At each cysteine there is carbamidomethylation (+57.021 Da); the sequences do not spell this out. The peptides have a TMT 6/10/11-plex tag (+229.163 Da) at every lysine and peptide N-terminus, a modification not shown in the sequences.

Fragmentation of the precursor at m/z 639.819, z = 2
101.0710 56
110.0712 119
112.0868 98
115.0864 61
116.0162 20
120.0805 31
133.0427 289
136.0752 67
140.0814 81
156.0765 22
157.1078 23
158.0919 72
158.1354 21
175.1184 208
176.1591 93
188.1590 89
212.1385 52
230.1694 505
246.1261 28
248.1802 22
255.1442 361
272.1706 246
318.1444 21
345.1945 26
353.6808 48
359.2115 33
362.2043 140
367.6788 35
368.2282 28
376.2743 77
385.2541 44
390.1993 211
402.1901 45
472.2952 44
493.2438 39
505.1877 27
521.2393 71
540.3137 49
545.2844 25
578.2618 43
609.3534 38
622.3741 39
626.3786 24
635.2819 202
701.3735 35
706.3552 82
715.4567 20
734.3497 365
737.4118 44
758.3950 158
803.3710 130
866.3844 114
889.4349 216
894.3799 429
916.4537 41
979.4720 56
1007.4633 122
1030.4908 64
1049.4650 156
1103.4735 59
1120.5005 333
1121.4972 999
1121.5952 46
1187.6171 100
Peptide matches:
  CMGGVCIPR [firm]
Modified residues: only the fixed ones; Formula: C49[13C]4H92N15[15N]O14S3; Theoretical neutral mass: 1277.6246 Da; Share of listed intensity explained: 56%; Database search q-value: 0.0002; Neutral mass: 1277.623 Da; Stretches of unproven order: none
Peak annotations:
mz,ion
112.09,imm(R-NH3)
133.04,imm(C(cam))
157.11,y1-H2O
158.09,y1-NH3
175.12,y1
230.17,cleaved tag
255.14,y2-NH3
272.17,y2
362.20,a1
368.23,y3-NH3
385.25,y3
390.20,b1
493.24,a2
521.24,b2
545.28,y4
578.26,b3
635.28,b4
701.37,y6
706.36,a5
734.35,b5
758.40,y7
866.38,a6
889.43,y8
894.38,b6
979.47,a7
1007.46,b7

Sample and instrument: Organism(s): Nematostella vectensis. Conditions of this sample: material: decellularized mesoglea (extracellular matrix). Proteolysis: trypsin. MS/MS acquired on Q Exactive.